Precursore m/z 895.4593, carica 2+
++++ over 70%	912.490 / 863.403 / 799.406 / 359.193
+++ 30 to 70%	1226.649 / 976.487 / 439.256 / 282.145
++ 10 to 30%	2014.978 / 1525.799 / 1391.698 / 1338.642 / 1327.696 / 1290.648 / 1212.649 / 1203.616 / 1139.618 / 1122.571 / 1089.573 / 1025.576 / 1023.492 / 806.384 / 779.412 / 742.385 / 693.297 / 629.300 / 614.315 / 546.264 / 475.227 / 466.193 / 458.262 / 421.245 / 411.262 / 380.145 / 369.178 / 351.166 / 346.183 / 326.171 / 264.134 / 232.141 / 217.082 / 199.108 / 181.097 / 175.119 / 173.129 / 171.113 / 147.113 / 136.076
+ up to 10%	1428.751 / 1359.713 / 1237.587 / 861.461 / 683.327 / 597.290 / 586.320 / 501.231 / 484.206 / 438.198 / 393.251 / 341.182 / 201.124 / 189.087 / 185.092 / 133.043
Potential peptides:
* LSPTTSNLLGLM[Oxidation]AENGR - 99%
Modifications: oxidation on M12 | Mass error: +0.0 ppm | Matched intensity: 53% | Bond coverage: 14 of 16 | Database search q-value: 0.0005 | Protein: Oligomycin sensitivity conferral protein (LOC118276208, A0A2H1VHR2) | Residues: 97-113 | Order not fixed by the main ion series: L1-S2, P3-T4
Marked peaks: 799.406 -> y8-CH4SO | 863.403 -> y8 | 912.490 -> y9-CH4SO | 976.487 -> y9 | 1226.649 -> b12-H2O | 1139.618 -> y11-CH4SO | 346.183 -> y3 | 1025.576 -> y10-CH4SO | 1327.696 -> y13-CH4SO | 693.297 -> y6 | 546.264 -> y5 | 629.300 -> y6-CH4SO | 1290.648 -> y12 | 614.315 -> int(PTTSNL) | 1089.573 -> y10 | 175.119 -> y1 | 1203.616 -> y11 | 1391.698 -> y13 | 806.384 -> y7 | 742.385 -> y7-CH4SO | 173.129 -> a2 | 475.227 -> y4 | 232.141 -> y2 | 1525.799 -> y15-CH4SO | 501.231 -> int(PTTSN) | 201.124 -> b2 | 1428.751 -> y14-CH4SO

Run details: Species in the dataset: Spodoptera frugiperda and Trichoplusia ni. Conditions of this sample: strain: Sf21; material: cells; extract: tryptic peptides, high pH reversed-phase prefractionated; method: MaxQuant Andromeda peak list, HCD FTMS. Enzyme: trypsin. Processing: isotope clusters collapsed and converted to charge 1; other peaks left as measured.